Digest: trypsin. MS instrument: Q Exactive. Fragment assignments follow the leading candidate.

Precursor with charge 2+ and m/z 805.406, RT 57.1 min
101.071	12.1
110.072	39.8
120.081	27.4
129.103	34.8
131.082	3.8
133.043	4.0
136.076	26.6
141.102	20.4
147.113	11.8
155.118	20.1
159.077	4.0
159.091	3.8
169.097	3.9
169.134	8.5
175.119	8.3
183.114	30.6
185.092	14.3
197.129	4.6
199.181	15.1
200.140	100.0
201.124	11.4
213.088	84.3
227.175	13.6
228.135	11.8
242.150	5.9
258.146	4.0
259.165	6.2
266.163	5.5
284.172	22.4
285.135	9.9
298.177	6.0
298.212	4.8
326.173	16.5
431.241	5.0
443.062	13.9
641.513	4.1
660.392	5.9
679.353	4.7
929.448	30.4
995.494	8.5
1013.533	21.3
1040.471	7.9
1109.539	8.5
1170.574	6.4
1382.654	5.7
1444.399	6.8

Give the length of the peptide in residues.
A total of 13 residues.

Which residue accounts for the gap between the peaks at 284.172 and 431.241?
Gap 147.069: phenylalanine (F), residue mass 147.068.

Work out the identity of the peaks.
147.113 y1 +K, 284.172 y2 +H, 431.241 y3 +F, 679.353 y5 +TF, 929.448 y7 +SY, 1170.574 y9 +IQ, 1382.654 y11 +PD, 228.135 b2 +NI, 129.103 y1-H2O, 266.163 y2-H2O, 1040.471 y8-NH3, 200.140 a2, 185.092 internal PD-CO, 213.088 internal PD, 242.150 internal IQ, 285.135 internal FH, 326.173 internal IPD, 101.071 Imm-Q, 110.072 Imm-H, 120.081 Imm-F, 136.076 Imm-Y

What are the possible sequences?
1. NIPDIQSYTFFHK (high, 99%)

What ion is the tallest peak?
What appears at m/z 200.140 is a2, namely the first 2 residues (NI), charge 1+, minus CO.

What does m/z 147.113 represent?
The identity of the m/z 147.113 peak is y1: the last residue (K), charge 1+.

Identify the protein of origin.
Asparagine synthetase domain-containing protein (FUT82_08570, A0A0B7GPN4, Treponema phagedenis), residues 248 to 260.